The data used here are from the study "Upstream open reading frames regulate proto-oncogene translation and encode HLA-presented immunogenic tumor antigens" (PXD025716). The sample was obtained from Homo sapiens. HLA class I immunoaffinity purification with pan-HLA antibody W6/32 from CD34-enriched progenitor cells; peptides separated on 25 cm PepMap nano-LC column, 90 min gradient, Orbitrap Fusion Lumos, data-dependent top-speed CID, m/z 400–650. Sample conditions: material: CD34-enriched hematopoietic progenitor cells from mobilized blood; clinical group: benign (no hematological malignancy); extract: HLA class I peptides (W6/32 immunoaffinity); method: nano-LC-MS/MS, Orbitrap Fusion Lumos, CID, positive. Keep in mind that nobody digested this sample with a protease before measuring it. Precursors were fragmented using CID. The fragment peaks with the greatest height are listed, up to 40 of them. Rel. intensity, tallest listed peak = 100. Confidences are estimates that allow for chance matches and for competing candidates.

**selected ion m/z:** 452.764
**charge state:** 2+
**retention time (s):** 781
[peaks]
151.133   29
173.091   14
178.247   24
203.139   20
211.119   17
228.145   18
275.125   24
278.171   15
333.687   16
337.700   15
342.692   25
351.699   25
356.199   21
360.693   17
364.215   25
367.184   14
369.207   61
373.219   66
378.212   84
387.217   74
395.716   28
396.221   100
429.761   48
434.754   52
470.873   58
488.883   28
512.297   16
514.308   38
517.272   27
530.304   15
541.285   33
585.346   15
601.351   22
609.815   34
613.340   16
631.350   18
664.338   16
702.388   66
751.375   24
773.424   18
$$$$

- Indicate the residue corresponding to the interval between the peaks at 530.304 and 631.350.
  It works out to 101.046, which fits threonine (T) (residue mass 101.048).

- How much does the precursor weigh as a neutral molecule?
  With 1.00728 as the proton mass, (m/z − 1.00728) × 2 = 903.513 Da.

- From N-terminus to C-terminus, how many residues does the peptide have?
  9 amino acid residues.

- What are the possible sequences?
  ARSKSTAAL 0.95

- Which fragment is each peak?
  378.21: b8-H2O++
387.22: b8++
702.39: b7
342.69: b7-H2O++
351.70: b7++
203.14: y2
228.15: b2
631.35: b6
773.42: b8
211.12: b2-NH3
512.30: b5-H2O
613.34: b6-H2O
530.30: b5

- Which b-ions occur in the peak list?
  b2, b5, b6, b7 and b8.

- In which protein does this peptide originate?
  Ensconsin (MAP7, Q14244), residues 238 to 246.

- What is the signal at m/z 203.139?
  The peak at m/z 203.139 comes from y2, that is, the last 2 residues (AL), charge 1+.

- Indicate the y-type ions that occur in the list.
  y2.